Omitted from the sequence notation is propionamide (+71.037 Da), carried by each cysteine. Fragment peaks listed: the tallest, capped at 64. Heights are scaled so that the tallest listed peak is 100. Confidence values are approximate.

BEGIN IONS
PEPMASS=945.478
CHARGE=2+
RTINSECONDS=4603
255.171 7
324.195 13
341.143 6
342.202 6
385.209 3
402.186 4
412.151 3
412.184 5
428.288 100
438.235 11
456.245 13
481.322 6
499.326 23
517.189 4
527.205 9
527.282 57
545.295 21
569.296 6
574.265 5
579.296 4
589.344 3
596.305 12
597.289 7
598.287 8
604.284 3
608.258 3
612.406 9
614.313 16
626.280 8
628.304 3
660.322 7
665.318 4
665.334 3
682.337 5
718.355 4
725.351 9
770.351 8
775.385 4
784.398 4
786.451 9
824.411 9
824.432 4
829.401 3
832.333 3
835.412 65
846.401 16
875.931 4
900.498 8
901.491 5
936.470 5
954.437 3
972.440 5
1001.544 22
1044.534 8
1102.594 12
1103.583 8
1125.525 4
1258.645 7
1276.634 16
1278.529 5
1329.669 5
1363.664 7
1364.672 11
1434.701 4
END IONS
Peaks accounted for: y4 at 428.288; y5 at 499.326; y6 at 612.406; y7 at 786.451; y8 at 900.498; y9 at 1001.544; y10 at 1102.594; y11 at 1276.634; y12 at 1363.664; y12^2 at 682.337; y13 at 1434.701; b2 at 255.171; b3 at 342.202; b4 at 456.245; b5 at 527.282; b6 at 614.313; b11 at 1278.529; y11-18 at 1258.645; b3-18 at 324.195; b4-18 at 438.235; b6-18 at 596.305; b6-17 at 597.289; b7-18 at 770.351; b9-18 at 972.440; p-18^2 at 936.470; y12+i at 1364.672
Peptide matches:
1. (fo)-IISNASCTTNCLAPLAK 90%
Chemical formula: C79H136N22O27S2
Monoisotopic mass: 1888.9387 Da
From protein: Glyceraldehyde-3-phosphate dehydrogenase (GAPDH, P04406)
Protein positions: 146-162
Species: Homo sapiens
Observed mass: 1888.941 Da
Order not fixed by the main ion series: I1-I2, P14-K17

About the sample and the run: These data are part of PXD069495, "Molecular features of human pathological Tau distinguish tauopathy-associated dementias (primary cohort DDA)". The specimen is from Homo sapiens. Recorded for this sample: material: cerebral cortex; clinical group: chronic traumatic encephalopathy; extract: sarkosyl-insoluble fraction. The sample was digested using trypsin. What were the spectra measured on? timsTOF Pro.